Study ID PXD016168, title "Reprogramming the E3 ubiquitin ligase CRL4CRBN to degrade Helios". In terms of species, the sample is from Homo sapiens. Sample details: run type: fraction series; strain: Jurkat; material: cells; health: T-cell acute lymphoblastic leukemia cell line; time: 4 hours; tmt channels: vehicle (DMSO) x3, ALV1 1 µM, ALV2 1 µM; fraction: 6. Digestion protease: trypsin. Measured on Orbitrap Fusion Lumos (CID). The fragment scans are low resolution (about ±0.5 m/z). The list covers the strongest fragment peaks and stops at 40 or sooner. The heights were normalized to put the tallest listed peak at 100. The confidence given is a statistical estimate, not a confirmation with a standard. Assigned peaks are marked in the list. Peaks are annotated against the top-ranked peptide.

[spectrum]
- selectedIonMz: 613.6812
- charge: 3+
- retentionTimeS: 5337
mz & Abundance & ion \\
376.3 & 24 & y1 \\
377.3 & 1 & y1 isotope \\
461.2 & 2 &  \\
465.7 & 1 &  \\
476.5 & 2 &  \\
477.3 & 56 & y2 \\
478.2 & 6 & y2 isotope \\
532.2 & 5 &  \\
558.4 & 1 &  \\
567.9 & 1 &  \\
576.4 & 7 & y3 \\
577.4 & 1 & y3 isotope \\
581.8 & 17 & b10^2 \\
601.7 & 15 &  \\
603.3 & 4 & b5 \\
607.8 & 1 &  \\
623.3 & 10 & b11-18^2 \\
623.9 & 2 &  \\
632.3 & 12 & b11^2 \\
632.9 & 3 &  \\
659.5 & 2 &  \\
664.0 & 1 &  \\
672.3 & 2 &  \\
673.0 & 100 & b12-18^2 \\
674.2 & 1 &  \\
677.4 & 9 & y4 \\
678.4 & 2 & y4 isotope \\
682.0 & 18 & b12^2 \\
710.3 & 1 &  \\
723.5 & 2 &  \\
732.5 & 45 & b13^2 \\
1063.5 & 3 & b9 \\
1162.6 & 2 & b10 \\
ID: (+229.16)-STGGAPTFN(+0.98)VTVTK(+229.16)
Confidence in the match: 0.90
Mods: a TMT 6/10/11-plex tag on the N-terminus, deamidation on N9 and a TMT 6/10/11-plex tag on K14
Calculated mass: 1838.0191 Da
Mass error: +1.4 ppm
Share of listed intensity explained: 88%
Bond coverage: 6 of 13
Protein: Profilin-1 (PFN1, P07737)
Location: 92-105
Order not shown by the fragments: S1-A5, P6-N9